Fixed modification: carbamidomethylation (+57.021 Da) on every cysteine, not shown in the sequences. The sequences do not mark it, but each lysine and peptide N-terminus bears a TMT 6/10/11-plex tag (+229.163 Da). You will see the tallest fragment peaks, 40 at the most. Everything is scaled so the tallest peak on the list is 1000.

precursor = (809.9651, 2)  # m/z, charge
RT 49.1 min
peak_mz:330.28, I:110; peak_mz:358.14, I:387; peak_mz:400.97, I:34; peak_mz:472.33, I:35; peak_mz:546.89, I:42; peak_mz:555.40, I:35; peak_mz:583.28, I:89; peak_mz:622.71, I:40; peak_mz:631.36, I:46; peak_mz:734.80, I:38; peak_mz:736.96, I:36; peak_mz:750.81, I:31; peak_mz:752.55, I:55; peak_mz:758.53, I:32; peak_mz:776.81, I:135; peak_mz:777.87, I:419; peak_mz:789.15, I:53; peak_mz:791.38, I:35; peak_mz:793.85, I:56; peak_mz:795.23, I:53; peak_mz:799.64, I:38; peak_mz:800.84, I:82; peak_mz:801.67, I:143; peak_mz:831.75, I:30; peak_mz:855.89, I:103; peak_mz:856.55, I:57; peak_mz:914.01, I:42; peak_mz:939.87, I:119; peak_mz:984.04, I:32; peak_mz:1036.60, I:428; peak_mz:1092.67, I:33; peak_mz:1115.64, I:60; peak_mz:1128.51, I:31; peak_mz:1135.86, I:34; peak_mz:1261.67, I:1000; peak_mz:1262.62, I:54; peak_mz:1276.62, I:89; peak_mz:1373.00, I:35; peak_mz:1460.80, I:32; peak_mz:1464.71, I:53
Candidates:
  QPQPAQNVLAAPR | high
Calculated mass: 1617.9154 Da
Share of listed intensity explained: 55%
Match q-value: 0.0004
Observed mass: 1617.916 Da
Residues whose order the peaks leave open: P2-Q3, P4-V8, L9-A10, A11-R13
Ions assigned:
* 330.28 = a1
* 358.14 = b1
* 555.40 = a3
* 583.28 = b3
* 631.36 = y12^2
* 800.84 = precursor-H2O^2
* 1036.60 = y10
* 1092.67 = b8
* 1261.67 = y12
* 1262.62 = y12 M+1
* 1276.62 = b10

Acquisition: The sample was taken from Homo sapiens. Conditions of this sample: fraction: 17. Peptides were generated by digestion with trypsin. Acquisition: CID on Orbitrap Fusion Lumos. Fragment masses are of low resolution, good to about 0.5 m/z.